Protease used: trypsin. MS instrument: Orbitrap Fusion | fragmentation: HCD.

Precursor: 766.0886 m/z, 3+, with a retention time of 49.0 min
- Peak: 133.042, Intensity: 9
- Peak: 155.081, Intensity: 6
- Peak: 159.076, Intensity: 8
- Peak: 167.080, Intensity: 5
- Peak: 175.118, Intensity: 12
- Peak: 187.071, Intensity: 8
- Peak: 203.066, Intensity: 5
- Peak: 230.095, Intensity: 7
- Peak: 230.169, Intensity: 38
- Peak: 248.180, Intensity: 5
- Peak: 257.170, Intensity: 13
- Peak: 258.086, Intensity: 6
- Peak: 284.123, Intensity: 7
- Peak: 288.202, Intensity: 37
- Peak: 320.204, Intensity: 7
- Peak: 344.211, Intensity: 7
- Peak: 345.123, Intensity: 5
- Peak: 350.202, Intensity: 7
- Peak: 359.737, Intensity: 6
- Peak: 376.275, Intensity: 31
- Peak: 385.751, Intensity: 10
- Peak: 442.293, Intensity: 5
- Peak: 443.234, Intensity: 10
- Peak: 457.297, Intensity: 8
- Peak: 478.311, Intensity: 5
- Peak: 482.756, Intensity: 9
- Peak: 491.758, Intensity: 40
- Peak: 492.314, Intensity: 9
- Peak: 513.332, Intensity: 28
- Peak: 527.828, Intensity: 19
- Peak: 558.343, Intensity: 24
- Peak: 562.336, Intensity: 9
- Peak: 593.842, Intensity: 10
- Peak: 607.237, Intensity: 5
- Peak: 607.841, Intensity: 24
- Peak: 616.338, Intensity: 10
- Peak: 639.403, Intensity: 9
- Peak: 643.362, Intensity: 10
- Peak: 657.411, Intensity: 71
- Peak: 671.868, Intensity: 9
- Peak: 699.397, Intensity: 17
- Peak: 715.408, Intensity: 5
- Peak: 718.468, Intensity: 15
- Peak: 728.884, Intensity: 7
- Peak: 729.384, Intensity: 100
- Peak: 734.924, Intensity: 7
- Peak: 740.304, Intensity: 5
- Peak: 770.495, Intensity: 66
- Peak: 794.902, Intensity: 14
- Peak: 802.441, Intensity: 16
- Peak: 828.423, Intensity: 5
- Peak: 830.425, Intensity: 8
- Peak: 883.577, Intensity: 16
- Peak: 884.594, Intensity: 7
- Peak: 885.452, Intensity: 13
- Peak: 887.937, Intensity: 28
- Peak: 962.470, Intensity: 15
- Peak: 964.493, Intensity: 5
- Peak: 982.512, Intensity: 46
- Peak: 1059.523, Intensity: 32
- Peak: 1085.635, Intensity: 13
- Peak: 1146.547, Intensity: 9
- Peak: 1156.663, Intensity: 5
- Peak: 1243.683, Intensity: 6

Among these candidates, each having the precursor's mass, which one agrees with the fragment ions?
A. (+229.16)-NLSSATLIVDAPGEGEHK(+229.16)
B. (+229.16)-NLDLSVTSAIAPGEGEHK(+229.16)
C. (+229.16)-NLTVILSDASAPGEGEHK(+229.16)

(+229.16)-NLTVILSDASAPGEGEHK(+229.16), labeled C.

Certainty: 0.99
Labelled peaks: 376.275 (y1), 513.332 (y2), 257.170 (y2^2+), 699.397 (y4), 350.202 (y4^2+), 885.452 (y6), 443.234 (y6^2+), 982.512 (y7), 491.758 (y7^2+), 344.211 (b1), 457.297 (b2), 558.343 (b3), 657.411 (b4), 770.495 (b5), 883.577 (b6), 1085.635 (b8), 1156.663 (b9), 964.493 (y7-H2O), 482.756 (y7-H2O^2+), 639.403 (b4-H2O), 155.081 (internal PG), 159.076 (internal AS), 187.071 (internal DA), 203.066 (internal SD), 284.123 (internal PGE), 230.169 (intact tag)